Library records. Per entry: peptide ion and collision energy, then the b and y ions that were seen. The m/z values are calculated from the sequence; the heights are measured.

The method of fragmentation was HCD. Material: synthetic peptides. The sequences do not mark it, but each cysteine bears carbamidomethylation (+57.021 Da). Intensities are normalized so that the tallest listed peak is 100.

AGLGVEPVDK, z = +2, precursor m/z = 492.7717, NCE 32
129.066/4 <b2>
147.113/4 <y1>
242.150/6 <b3>
262.140/15 <y2>
299.171/8 <b4>
361.208/3 <y3>
398.240/2 <b5>
428.742/6 <y8(2+)>
458.261/57 <y4>
587.304/23 <y5>
686.372/18 <y6>
743.393/100 <y7>
856.477/6 <y8>
913.499/7 <y9>

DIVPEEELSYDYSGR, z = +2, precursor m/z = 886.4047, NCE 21
229.118/17 <b2>
328.187/9 <b3>
482.236/1 <y4>
597.263/2 <y5>
722.815/100 <y12(2+)>
760.326/2 <y6>
772.349/12 <y13(2+)>
847.358/4 <y7>
925.451/1 <b8>
960.442/2 <y8>
1089.485/1 <y9>
1218.527/1 <y10>
1444.623/17 <y12>

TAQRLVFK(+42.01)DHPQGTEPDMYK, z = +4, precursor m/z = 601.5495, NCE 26
147.113/11 <y1>
173.092/14 <b2>
285.672/8 <b5(2+)>
301.151/2 <b3>
310.176/7 <y2>
327.152/15 <y5(2+)>
335.206/5 <b6(2+)>
441.217/9 <y3>
457.252/5 <b4>
556.244/2 <y4>
570.336/15 <b5>
578.931/7 <y14(3+)>
583.263/16 <y10(2+)>
619.836/4 <b10(2+)>
653.296/28 <y5>
669.404/12 <b6>
701.682/11 <y17(3+)>
709.306/7 <y12(2+)>
732.391/6 <b12(2+)>
744.369/100 <y18(3+)>
760.902/12 <b13(2+)>
768.048/42 <y19(3+)>
794.359/11 <y13(2+)>
811.426/10 <b14(2+)>
867.893/47 <y14(2+)>
875.947/13 <b15(2+)>
917.427/6 <y15(2+)>
940.408/6 <y8>
1165.519/5 <y10>